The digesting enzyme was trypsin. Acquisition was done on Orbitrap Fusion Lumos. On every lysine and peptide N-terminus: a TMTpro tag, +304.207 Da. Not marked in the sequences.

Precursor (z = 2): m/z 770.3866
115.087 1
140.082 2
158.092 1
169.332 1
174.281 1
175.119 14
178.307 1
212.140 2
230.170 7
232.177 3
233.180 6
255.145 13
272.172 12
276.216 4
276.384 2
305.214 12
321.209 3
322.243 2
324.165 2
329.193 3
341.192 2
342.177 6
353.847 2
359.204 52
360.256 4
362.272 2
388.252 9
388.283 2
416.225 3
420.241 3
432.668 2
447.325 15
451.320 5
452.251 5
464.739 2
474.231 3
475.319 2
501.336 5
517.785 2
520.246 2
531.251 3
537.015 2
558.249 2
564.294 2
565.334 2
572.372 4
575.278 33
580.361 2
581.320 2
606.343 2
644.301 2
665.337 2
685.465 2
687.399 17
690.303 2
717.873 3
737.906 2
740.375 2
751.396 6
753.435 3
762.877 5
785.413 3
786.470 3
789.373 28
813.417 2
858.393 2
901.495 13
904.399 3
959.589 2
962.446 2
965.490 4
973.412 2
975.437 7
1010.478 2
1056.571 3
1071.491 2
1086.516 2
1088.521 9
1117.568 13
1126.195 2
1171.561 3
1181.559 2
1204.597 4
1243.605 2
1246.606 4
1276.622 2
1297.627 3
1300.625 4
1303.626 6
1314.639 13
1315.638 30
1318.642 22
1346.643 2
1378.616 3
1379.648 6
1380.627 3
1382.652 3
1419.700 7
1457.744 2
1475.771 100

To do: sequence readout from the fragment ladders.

Neutral mass 1538.759 Da (precursor m/z 770.3866, 2+).

y ladder, read from the C-terminal end, beginning with water plus a proton (19.018):
y1 175.119: +156.101 = R
y2 272.172: +97.053 = P
y3 359.204: +87.032 = S
y4 474.231: +115.027 = D
y5 575.278: +101.047 = T
y6 690.303: +115.025 = D
y7 789.373: +99.070 = V
y8 904.399: +115.026 = D
y9 975.437: +71.038 = A
y10 1088.521: +113.084 = L/I
Remainder from the last y ion to MH+: 451.24 = M(+15.99) with the terminal +304.21

The b ladder begins at 1.007 (a proton) and is read from the N-terminus:
b1 452.251: +451.244 = M(+15.99) with the terminal +304.21
b2 565.334: +113.083 = L/I
b? 751.396: +186.062 = tentatively W, or A + D, or E + G, order unknown
b? 965.490: +214.094 = tentatively D + V, order unknown
b? 1181.559: +216.069 = tentatively D + T, or E + S, order unknown
MH+ - H2O - last b ion: 340.20 = unidentified residues

M(+15.99)IADVDTDSPR, calculated mass 1538.757 Da, is the peptide that was matched. Caveat: nothing in these steps tells L from I.

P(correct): 99%
Peak annotations: 175.119 -> y1+ | 272.172 -> y2+ | 359.204 -> y3+ | 474.231 -> y4+ | 575.278 -> y5+ | 690.303 -> y6+ | 789.373 -> y7+ | 904.399 -> y8+ | 975.437 -> y9+ | 1088.521 -> y10+ | 452.251 -> b1+ | 565.334 -> b2+ | 751.396 -> b4+ | 965.490 -> b6+ | 1181.559 -> b8+ | 158.092 -> y1-NH3+ | 255.145 -> y2-NH3+ | 341.192 -> y3-H2O+ | 342.177 -> y3-NH3+ | 558.249 -> y5-NH3+ | 1071.491 -> y10-NH3+ | 501.336 -> b2-CH4SO+ | 572.372 -> b3-CH4SO+ | 687.399 -> b4-CH4SO+ | 786.470 -> b5-CH4SO+ | 901.495 -> b6-CH4SO+ | 1117.568 -> b8-CH4SO+ | 1204.597 -> b9-CH4SO+ | 305.214 -> cleaved tag